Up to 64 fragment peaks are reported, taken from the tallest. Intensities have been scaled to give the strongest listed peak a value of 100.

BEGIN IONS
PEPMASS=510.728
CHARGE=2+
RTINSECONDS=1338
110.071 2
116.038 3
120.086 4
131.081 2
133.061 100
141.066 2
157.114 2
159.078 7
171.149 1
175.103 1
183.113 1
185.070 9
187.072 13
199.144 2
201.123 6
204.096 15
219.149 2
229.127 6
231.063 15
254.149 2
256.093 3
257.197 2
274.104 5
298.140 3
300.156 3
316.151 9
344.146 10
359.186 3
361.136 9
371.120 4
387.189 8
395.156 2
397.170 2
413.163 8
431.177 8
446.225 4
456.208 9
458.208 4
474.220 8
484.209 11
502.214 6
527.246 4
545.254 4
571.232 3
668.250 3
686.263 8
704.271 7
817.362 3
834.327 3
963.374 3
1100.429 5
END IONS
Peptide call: DDLSASDLAN
Estimated probability: 0.99
Molecular formula: C40H65N11O20
Calculated monoisotopic mass: 1019.4407 Da
Cleavages seen: 7 of 9
Measured neutral mass: 1019.441 Da
Termini: one end was not made by the enzyme
Residues the ladder does not order: S6-D7
Identified fragments:
131.081: internal SA-CO
133.061: y_1
141.066: internal SA-H2O
159.078: internal SA
183.113: internal LS-H2O
187.072: y_2-NH3
201.123: internal LS
204.096: y_2
231.063: b_2
256.093: internal ASD-H2O
274.104: internal ASD
300.156: y_3-NH3
316.151: a_3
344.146: b_3
361.136: internal SASD
387.189: internal DLSA
413.163: b_4-H2O
431.177: b_4
474.220: a_5
484.209: b_5-H2O
502.214: b_5
571.232: b_6-H2O
686.263: b_7-H2O
704.271: b_7
817.362: b_8

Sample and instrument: Protease for the digest: trypsin.